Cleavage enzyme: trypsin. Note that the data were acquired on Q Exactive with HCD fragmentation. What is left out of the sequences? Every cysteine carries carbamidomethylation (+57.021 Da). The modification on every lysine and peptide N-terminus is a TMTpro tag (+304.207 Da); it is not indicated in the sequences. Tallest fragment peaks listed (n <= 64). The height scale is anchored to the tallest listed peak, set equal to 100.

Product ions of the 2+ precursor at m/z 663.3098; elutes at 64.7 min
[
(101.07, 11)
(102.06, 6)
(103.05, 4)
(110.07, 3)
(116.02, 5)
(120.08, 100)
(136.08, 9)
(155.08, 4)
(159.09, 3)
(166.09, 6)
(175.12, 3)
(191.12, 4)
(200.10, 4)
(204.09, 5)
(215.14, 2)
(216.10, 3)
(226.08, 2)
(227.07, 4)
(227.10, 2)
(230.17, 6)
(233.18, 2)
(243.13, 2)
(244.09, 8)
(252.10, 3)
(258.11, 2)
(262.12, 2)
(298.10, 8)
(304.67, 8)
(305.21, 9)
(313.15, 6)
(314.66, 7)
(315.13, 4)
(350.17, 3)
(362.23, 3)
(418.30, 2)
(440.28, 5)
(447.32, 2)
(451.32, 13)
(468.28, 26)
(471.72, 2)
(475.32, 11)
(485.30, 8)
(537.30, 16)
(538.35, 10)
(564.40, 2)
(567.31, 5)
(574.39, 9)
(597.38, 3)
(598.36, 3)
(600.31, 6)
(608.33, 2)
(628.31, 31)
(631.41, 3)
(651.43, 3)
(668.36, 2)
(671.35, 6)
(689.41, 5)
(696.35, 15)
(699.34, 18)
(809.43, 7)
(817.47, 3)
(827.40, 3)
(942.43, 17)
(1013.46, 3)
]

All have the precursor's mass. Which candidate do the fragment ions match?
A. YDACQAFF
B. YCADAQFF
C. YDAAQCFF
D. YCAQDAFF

The answer is D, YCAQDAFF.

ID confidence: 99%
What each peak is: [(101.07, "immonium Q"), (120.08, "immonium F"), (136.08, "immonium Y"), (166.09, "y1"), (200.10, "AQ internal"), (216.10, "QD-CO internal"), (244.09, "QD internal"), (305.21, "whole tag"), (313.15, "y2"), (315.13, "AQD internal"), (440.28, "a1"), (468.28, "b1"), (600.31, "a2"), (628.31, "b2"), (671.35, "a3"), (699.34, "b3"), (827.40, "b4"), (942.43, "b5"), (1013.46, "b6")]